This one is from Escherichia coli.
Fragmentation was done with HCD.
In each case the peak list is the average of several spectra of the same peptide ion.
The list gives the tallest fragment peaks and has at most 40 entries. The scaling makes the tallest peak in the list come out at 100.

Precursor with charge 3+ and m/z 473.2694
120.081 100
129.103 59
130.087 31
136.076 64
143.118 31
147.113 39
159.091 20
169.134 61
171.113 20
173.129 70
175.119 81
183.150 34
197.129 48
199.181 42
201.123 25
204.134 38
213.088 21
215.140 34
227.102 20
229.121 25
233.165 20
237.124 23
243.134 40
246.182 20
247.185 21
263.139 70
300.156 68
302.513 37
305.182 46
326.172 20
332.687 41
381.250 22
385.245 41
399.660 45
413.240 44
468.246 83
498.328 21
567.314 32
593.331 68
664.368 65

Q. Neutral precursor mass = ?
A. First m/z − 1.00728, then × 3: 1416.786 Da.

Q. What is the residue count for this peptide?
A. 13 residues.

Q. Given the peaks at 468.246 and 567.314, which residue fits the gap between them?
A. With a residue mass of 99.068, valine (V) matches the gap of 99.068.

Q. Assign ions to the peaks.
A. y1 +K at 147.11, y2 +G at 204.13, y3 +T at 305.18, y4 +Y at 468.25, y5 +V at 567.31, y6 +P at 664.37, y6++ at 332.69, b2 +LE at 243.13, b3 +G at 300.16, b4 +I at 413.24, y1-H2O at 129.10, y1-NH3 at 130.09, a2 at 215.14, a4 at 385.25, int(LDP) at 326.17, immonium Y at 136.08

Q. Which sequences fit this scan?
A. LEGILLDPVYTGK (prob. 99%)

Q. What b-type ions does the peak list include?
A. b2, b3 and b4.

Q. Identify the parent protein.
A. D-cysteine desulfhydrase (dcyD, P76316), residues 278 to 290.